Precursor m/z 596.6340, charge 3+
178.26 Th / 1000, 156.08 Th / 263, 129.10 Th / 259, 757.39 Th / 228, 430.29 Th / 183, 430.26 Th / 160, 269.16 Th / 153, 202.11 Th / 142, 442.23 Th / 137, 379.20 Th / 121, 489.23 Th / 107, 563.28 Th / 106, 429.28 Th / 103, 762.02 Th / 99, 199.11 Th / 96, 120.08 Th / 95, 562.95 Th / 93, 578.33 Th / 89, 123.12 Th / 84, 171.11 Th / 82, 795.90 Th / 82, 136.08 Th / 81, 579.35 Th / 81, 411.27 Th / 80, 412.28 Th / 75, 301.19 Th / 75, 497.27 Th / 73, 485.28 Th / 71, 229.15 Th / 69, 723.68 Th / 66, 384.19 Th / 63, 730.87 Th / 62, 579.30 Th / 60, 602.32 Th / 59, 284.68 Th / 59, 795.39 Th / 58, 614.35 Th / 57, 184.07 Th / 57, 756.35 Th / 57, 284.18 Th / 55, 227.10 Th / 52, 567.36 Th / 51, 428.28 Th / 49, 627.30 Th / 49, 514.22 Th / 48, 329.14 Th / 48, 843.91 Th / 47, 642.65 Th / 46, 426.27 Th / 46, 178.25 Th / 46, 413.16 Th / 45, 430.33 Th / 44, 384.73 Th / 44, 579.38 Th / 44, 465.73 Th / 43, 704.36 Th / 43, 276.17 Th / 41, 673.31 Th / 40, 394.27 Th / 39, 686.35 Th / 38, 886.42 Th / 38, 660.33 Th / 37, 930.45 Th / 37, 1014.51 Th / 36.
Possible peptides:
1) TPEGEIFKEPYLDIH [confident, 99%]
Calculated monoisotopic mass: 1786.8778 Da; Matched intensity: 36%; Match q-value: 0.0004; Protein: Hedgehog-interacting protein (HHIP, Q96QV1); Organism: Homo sapiens; Precursor neutral mass: 1786.880 Da; Order not fixed by the main ion series: G4-E5, F7-K8
Ion assignments: 156.08 y1, 269.16 y2, 384.19 y3, 497.27 y4, 660.33 y5, 757.39 y6, 379.20 y6^2+, 886.42 y7, 730.87 y12^2+, 795.39 y13^2+, 843.91 y14^2+, 562.95 y14^3+, 199.11 b2, 514.22 b5, 627.30 b6, 756.35 b7-H2O, 171.11 a2, 413.16 internal PEGE, 489.23 internal PYLD, 602.32 internal PYLDI, 120.08 imm F, 136.08 imm Y, 563.28 y14^3+ isotope, 795.90 y13^2+ isotope

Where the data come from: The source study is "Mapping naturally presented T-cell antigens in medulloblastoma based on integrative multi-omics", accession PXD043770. The biological source of the sample is Homo sapiens. Recorded for this sample: material: brain tumor tissue; clinical group: medulloblastoma; extract: HLA class II immunoprecipitation (Tü39 and L243). There was no protease digestion in this experiment. Precursors were fragmented using HCD; instrument: Orbitrap Fusion Lumos.